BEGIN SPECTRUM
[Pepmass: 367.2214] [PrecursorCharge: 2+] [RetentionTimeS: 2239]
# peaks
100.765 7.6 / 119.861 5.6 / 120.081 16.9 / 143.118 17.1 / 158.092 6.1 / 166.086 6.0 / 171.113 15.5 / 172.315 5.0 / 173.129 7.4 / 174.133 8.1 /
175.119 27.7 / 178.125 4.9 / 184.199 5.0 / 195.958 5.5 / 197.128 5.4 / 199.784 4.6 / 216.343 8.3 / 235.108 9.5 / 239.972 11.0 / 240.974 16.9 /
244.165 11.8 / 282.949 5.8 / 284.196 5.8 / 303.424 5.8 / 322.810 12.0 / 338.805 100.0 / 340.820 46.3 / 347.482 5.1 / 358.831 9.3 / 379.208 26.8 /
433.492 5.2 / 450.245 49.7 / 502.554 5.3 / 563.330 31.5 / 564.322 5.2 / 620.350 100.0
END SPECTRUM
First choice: LGLAGFR (confident, 99%)
Mods: none
Mass error: -0.0 ppm
Bond coverage: 5 of 6
Species: Mycobacterium tuberculosis
Order not shown by the fragments: G5-F6
Annotated peaks: 120.081 [imm. F], 143.118 [a2], 158.092 [y1-NH3], 171.113 [b2], 175.119 [y1], 284.196 [b3], 379.208 [y3], 450.245 [y4], 563.330 [y5], 620.350 [y6]

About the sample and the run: Organisms in this study: Homo sapiens and Mycobacterium tuberculosis H37Rv. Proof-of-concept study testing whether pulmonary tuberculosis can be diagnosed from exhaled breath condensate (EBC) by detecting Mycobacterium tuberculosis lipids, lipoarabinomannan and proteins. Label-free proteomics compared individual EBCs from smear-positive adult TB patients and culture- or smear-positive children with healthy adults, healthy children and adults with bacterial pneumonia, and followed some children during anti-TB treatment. EBC lyophilised; 35 µg protein in 5% SDS, TCEP/chloroacetamide, S-Trap trypsin digestion; nanoLC C18 50 cm, 60 min gradient, Q Exactive HF-X DDA top12 HCD; Mascot search against human and M. tuberculosis H37Rv. Conditions of this sample: material: exhaled breath condensate; extract: total protein, trypsin digest. Proteolysis: trypsin. MS/MS acquired on Q Exactive HF-X.